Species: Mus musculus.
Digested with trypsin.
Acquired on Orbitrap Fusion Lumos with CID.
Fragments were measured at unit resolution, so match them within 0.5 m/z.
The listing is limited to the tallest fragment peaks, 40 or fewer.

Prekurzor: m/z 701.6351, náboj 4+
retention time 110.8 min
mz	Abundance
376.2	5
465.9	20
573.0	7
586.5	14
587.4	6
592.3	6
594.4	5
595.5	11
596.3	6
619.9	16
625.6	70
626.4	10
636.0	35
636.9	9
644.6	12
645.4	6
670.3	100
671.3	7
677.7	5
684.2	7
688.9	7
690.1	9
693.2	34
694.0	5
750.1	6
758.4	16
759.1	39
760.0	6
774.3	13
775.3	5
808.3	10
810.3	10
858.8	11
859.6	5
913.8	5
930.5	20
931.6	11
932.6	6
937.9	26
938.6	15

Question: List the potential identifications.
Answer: (tmt)-EAGASEWQTVNNK(tmt)PIQDTK(tmt)
Assignment confidence: 99%
Next best: -

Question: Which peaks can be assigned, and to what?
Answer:
y(1) 376.2
y(3) 592.3
y(6) 930.5
y(6)^2 465.9
y(9)^2 758.4
y(10)^2 808.3
y(11)^2 858.8
b(6) 774.3
b(9)^2 595.5
b(13)^2 937.9
b(9)-H2O^2 586.5
b(10)-H2O^2 636.0
b(11)-H2O^2 693.2
y(7)^2 or b(10)^2 644.6
b(6) isotope 775.3
y(6) isotope 931.6

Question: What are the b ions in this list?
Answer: b6, b9 and b13.

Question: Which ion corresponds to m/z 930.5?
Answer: The peak at m/z 930.5 is the ion y(6), which here means the last 6 residues (PIQDTK), charge 1+.

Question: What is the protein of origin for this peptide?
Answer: Myomesin-3 (Myom3, A2ABU4), residues 641 to 659.